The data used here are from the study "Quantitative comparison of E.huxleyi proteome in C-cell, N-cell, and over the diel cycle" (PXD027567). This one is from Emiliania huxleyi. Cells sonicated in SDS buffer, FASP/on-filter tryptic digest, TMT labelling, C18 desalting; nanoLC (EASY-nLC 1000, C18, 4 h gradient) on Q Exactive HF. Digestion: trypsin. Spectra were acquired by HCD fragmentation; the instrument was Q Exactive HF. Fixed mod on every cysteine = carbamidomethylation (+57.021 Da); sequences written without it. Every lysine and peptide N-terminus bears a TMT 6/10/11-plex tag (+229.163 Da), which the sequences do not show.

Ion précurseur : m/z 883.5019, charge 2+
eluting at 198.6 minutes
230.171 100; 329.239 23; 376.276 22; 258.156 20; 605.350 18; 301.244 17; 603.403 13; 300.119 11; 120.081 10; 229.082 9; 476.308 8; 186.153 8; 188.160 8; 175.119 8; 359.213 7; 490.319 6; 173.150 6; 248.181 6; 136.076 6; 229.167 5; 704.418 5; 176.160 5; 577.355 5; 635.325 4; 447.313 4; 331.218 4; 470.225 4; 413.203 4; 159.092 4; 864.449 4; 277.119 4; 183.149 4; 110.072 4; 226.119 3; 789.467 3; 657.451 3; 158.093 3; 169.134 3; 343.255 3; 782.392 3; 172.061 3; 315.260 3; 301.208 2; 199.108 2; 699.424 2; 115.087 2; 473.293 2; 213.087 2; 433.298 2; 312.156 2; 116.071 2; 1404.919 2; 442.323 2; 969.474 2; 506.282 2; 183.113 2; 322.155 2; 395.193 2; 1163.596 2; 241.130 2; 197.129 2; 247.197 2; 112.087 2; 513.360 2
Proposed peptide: VFEVCLADLNK - high
Modified residues: only the fixed ones
Chemical formula: C74[13C]8H134N16[15N]2O22S
Matched intensity: 54%
Backbone bonds with an ion: 9 of 10
Order not fixed by the main ion series: A7-D8
What each peak is:
  376.276 y1+
  490.319 y2+
  603.403 y3+
  789.467 y5+
  329.239 b1+
  476.308 b2+
  605.350 b3+
  704.418 b4+
  864.449 b5+
  1163.596 b8+
  473.293 y2-NH3+
  301.244 a1+
  577.355 a3+
  120.081 imm(F)
  230.171 whole tag